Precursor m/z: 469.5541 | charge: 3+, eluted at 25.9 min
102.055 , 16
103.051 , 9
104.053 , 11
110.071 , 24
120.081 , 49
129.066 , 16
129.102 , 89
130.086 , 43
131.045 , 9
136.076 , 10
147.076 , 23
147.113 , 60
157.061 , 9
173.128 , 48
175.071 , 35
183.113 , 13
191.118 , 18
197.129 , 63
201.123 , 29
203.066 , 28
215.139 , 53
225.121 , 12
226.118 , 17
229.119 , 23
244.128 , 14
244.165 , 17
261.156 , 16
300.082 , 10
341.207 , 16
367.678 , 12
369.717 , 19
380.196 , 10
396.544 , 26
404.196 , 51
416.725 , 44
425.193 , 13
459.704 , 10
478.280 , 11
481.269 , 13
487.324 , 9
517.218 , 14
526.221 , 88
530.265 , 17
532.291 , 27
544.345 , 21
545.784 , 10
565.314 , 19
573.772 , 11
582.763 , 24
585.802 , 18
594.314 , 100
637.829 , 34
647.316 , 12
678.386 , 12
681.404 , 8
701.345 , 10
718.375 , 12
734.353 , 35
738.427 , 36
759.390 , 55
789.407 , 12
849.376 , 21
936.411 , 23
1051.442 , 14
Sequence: ELLDSDSDKPC(cam)K 99%
PTMs: carbamidomethylation on C11
Elemental formula: C57H95N15O24S
Calculated mass: 1405.6395 Da
Precursor error: +0.7 ppm
Backbone bonds with an ion: 9 of 11
Observed mass: 1405.640 Da
Residues whose order the peaks leave open: E1-L2, P10-C11
Peak annotations:
  102.055 a1
  129.102 y1-H2O
  130.086 y1-NH3
  147.113 y1
  215.139 a2
  225.121 b2-H2O
  367.678 y6++
  404.196 y3
  425.193 y7++
  459.704 y8-H2O++
  517.218 y9-H2O++
  526.221 y9++
  532.291 y4
  582.763 y10++
  647.316 y5
  734.353 y6
  849.376 y7
  936.411 y8
  1051.442 y9

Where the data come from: Species of origin: Homo sapiens. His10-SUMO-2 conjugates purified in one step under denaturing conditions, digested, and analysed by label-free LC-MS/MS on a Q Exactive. Recorded for this sample: strain: U2OS; treatment: hydroxyurea; time: 24 h; extract: His10-SUMO-2 conjugate purification (denaturing). Enzymatic digestion was performed using trypsin. Fragmented using HCD.